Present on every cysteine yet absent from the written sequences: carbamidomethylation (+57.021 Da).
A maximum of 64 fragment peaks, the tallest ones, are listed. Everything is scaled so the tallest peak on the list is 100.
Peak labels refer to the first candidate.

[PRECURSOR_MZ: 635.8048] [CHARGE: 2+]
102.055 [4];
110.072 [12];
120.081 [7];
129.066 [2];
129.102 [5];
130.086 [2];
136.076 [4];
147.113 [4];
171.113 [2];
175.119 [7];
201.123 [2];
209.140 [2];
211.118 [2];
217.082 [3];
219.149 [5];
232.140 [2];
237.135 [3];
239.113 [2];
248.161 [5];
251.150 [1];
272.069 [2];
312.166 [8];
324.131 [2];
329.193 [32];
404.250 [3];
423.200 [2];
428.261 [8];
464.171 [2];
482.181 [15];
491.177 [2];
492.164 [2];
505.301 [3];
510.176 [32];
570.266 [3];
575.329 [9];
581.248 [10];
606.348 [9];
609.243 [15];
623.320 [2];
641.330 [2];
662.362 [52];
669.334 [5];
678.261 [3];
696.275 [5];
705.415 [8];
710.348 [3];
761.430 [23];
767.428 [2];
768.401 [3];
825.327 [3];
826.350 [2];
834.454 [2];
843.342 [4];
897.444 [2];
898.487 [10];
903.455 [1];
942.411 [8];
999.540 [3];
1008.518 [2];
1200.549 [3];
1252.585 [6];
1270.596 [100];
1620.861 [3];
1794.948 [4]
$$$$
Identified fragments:
y1 +R	175.119
y2 +G	232.140
y3 +P	329.193
y4 +V	428.261
y5 +F	575.329
y6 +S	662.362
y7 +V	761.430
y8 +H	898.487
y9 +T	999.540
b2 +[-17.0265]-QC	272.069
b4 +TH	510.176
b5 +V	609.243
b6 +S	696.275
b7 +F	843.342
b8 +V	942.411
y3-NH3	312.166
b4-H2O	492.164
b6-H2O	678.261
b7-H2O	825.327
a4	482.181
a5	581.248
p	1270.596
internal HV-CO	209.140
internal TH-CO	211.118
internal HV	237.135
internal TH	239.113
imm(H)	110.072
imm(F)	120.081
Candidate peptides:
1) [-17.0265]-QCTHVSFVPGR 99%
Molecular formula: C55H83N17O16S | Explained intensity: 77% | Neutral mass: 1269.595 Da | Order not fixed by the main ion series: Q1-C2

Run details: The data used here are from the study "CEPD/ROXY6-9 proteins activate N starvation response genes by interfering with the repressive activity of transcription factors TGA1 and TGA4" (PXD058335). organism=Arabidopsis thaliana. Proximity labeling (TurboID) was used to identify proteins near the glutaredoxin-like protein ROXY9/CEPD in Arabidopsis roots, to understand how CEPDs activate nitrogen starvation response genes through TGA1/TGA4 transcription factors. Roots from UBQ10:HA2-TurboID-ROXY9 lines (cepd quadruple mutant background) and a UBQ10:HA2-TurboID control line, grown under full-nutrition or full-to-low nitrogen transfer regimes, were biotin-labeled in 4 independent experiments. The sample: strain: Col-0; material: root; treatment: biotin 150 µM, 1 h; extract: streptavidin pull-down of biotinylated proteins. The proteins underwent trypsin digestion. What were the spectra measured on? Q Exactive HF. The software merged each recognised isotope cluster into one peak at charge 1.